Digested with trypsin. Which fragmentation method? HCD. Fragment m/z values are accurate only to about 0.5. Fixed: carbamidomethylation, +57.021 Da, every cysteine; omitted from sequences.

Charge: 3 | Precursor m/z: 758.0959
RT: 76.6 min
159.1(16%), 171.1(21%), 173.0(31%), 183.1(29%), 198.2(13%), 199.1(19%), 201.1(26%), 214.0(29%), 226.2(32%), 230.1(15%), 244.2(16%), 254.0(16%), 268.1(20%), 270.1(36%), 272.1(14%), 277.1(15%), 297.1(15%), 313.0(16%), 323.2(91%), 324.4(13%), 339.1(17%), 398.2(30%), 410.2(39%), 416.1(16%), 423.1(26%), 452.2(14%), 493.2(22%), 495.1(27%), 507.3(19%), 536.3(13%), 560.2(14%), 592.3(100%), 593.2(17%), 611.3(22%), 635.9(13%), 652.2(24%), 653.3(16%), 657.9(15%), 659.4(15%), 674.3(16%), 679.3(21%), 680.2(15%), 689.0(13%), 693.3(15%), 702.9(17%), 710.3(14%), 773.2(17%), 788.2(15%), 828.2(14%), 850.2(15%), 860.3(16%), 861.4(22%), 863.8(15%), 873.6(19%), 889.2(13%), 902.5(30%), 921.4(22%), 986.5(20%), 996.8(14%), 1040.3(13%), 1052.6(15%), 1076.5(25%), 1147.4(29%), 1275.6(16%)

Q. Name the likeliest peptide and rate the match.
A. VVNPTQAYLPLGVQLSPPKPGP
How sure: very strong, 99%

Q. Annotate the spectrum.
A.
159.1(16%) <n/a>, 171.1(21%) <a2>, 173.0(31%) <y2>, 183.1(29%) <n/a>, 198.2(13%) <n/a>, 199.1(19%) <b2>, 201.1(26%) <n/a>, 214.0(29%) <n/a>, 226.2(32%) <n/a>, 230.1(15%) <n/a>, 244.2(16%) <n/a>, 254.0(16%) <n/a>, 268.1(20%) <n/a>, 270.1(36%) <y3>, 272.1(14%) <n/a>, 277.1(15%) <n/a>, 297.1(15%) <n/a>, 313.0(16%) <b3>, 323.2(91%) <n/a>, 324.4(13%) <n/a>, 339.1(17%) <n/a>, 398.2(30%) <y4>, 410.2(39%) <b4>, 416.1(16%) <n/a>, 423.1(26%) <n/a>, 452.2(14%) <n/a>, 493.2(22%) <b5-H2O>, 495.1(27%) <y5>, 507.3(19%) <n/a>, 536.3(13%) <n/a>, 560.2(14%) <n/a>, 592.3(100%) <y6>, 593.2(17%) <y6 13C>, 611.3(22%) <a6>, 635.9(13%) <n/a>, 652.2(24%) <n/a>, 653.3(16%) <n/a>, 657.9(15%) <n/a>, 659.4(15%) <n/a>, 674.3(16%) <n/a>, 679.3(21%) <y7>, 680.2(15%) <n/a>, 689.0(13%) <n/a>, 693.3(15%) <b7-NH3>, 702.9(17%) <n/a>, 710.3(14%) <b7>, 773.2(17%) <n/a>, 788.2(15%) <n/a>, 828.2(14%) <n/a>, 850.2(15%) <n/a>, 860.3(16%) <n/a>, 861.4(22%) <n/a>, 863.8(15%) <n/a>, 873.6(19%) <n/a>, 889.2(13%) <n/a>, 902.5(30%) <y9-H2O>, 921.4(22%) <n/a>, 986.5(20%) <b9>, 996.8(14%) <n/a>, 1040.3(13%) <n/a>, 1052.6(15%) <n/a>, 1076.5(25%) <y11>, 1147.4(29%) <n/a>, 1275.6(16%) <n/a>

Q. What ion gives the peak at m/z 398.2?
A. The ion observed at m/z 398.2 is y4. It represents the last 4 residues (KPGP), charge 1+.